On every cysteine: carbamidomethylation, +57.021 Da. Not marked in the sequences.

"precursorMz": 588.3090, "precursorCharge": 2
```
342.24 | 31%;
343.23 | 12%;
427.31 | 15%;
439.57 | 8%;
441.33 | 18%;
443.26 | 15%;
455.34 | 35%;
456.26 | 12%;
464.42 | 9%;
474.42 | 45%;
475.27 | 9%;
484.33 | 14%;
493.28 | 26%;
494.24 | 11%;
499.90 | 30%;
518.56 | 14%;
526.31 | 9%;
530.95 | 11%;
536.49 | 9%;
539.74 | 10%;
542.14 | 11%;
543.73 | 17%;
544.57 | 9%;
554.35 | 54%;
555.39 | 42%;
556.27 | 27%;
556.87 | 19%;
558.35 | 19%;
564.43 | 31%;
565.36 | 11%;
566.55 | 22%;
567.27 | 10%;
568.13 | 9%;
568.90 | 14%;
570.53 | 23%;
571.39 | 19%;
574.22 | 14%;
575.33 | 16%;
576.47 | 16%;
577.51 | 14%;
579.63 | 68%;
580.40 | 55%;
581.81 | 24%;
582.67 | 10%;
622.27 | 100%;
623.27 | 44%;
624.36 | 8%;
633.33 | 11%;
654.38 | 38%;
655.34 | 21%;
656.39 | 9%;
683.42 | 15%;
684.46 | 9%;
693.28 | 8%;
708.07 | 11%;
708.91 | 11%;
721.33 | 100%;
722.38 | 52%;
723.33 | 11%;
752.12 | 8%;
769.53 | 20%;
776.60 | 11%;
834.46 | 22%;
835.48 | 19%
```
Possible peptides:
- LDLLVENM[+15.9949]GR (good)
- LDILVENM[+15.9949]GR (speculative)
Elemental formula: C49H86N14O17S; Monoisotopic mass: 1174.6016 Da; Cleavages seen: 5 of 9; Observed mass: 1174.603 Da; Order not shown by the fragments: L1-D2, N7-R10
Peaks accounted for under the best match:
* 493.28 = y4
* 622.27 = y5
* 721.33 = y6
* 834.46 = y7
* 474.42 = y8++
* 342.24 = b3
* 455.34 = b4
* 554.35 = b5
* 683.42 = b6
* 427.31 = a4
* 579.63 = precursor-H2O++
* 456.26 = b4 isotope
* 494.24 = y4 isotope
* 623.27 = y5 isotope
* 684.46 = b6 isotope
* 722.38 = y6 isotope

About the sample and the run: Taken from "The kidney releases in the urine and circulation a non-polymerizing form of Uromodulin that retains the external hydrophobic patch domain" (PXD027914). The origin of the sample is Homo sapiens. Digestion: trypsin. Peptides were fragmented with CID. Fragments were measured at unit resolution, so match them within 0.5 m/z.